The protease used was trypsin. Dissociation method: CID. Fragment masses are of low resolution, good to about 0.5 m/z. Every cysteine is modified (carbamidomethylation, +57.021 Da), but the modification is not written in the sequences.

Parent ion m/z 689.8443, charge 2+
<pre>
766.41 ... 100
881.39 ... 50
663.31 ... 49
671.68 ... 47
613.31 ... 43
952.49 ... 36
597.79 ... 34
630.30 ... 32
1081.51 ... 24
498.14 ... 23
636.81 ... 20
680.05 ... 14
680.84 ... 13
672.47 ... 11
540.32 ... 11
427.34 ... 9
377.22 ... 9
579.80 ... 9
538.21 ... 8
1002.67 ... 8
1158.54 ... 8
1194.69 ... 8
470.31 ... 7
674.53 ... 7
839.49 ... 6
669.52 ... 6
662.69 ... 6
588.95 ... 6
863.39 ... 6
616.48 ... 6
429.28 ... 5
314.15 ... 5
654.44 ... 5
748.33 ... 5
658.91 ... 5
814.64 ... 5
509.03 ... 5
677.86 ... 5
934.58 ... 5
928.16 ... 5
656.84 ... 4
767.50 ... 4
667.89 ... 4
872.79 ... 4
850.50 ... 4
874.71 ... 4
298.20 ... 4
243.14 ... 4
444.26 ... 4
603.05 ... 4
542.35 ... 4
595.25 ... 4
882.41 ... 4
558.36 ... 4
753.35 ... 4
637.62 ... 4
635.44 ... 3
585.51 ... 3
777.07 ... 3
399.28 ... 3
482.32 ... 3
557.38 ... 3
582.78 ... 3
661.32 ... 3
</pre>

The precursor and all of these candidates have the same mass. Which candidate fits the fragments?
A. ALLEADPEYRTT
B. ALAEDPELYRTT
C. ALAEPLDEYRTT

It's A: ALLEADPEYRTT. Matching b and y ions: 19 for A, 11 for B and 14 for C.

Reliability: 0.99
Identified fragments:
  298.20 b3
  377.22 y3
  399.28 a4
  427.34 b4
  470.31 a5
  498.14 b5
  540.32 y4
  579.80 b10^2
  595.25 b6-18
  597.79 y10^2
  613.31 b6
  630.30 b11^2
  654.44 y11^2
  748.33 y6-18
  766.41 y6
  767.50 y6 13C
  839.49 b8
  863.39 y7-18
  881.39 y7
  882.41 y7 13C
  952.49 y8
  1002.67 b9
  1081.51 y9
  1158.54 b10
  1194.69 y10